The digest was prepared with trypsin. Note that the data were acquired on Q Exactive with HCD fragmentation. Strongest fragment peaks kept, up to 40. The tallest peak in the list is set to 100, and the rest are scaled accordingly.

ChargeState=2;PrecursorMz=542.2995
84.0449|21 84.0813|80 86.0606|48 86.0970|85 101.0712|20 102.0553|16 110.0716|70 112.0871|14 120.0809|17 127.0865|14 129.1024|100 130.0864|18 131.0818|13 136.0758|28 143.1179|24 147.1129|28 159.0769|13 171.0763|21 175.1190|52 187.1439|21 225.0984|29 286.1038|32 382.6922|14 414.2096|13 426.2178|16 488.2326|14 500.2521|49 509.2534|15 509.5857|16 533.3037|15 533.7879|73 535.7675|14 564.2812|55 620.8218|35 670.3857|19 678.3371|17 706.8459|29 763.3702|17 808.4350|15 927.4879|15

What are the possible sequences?
REQPPSLTR
P(correct): 98%
Next best: none in contention

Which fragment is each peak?
175.1190 y1 | 670.3857 y6 | 927.4879 y8 | 414.2096 b3 | 808.4350 b7 | 533.7879 parent-NH3 2+ | 84.0449 E-H2O immonium | 86.0970 L/I immonium | 101.0712 Q immonium | 102.0553 E immonium | 112.0871 R-NH3 immonium

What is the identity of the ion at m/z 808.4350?
m/z 808.4350 is assigned as b7, that is, the first 7 residues (REQPPSL), charge 1+.